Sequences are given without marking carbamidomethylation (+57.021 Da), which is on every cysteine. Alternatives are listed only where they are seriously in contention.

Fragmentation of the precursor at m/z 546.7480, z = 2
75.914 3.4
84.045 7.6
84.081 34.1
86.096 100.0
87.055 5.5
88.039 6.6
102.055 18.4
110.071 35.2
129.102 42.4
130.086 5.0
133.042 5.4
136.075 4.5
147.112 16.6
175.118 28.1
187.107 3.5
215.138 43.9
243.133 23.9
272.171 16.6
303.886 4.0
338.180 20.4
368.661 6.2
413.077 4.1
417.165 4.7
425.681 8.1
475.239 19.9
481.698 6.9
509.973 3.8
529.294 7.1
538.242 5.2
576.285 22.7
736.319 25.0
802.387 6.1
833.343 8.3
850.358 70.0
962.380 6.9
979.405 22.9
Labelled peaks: 175.118 y1; 338.180 y2; 475.239 y3; 576.285 y4; 736.319 y5; 368.661 y5++; 850.358 y6; 425.681 y6++; 979.405 y7; 243.133 b2; 417.165 y6-NH3++; 962.380 y7-NH3; 215.138 a2; 84.045 imm E-H2O; 86.096 imm L/I; 87.055 imm N; 102.055 imm E; 110.071 imm H; 133.042 imm C(cam); 136.075 imm Y
Assignment: LENCTHYR
Conf.: 99%
Mods: only the fixed ones | Matched intensity: 73% | Backbone bonds with an ion: 7 of 7 | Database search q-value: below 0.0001 | Measured neutral mass: 1091.481 Da | Order not shown by the fragments: none

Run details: organism=Mytilus edulis. Sample details: material: digestive gland mitochondria; extract: phosphoprotein enrichment; treatment: hypoxia-reoxygenation (10 min anoxia, 15 min reoxygenation). Digest: trypsin. Measured on Q Exactive.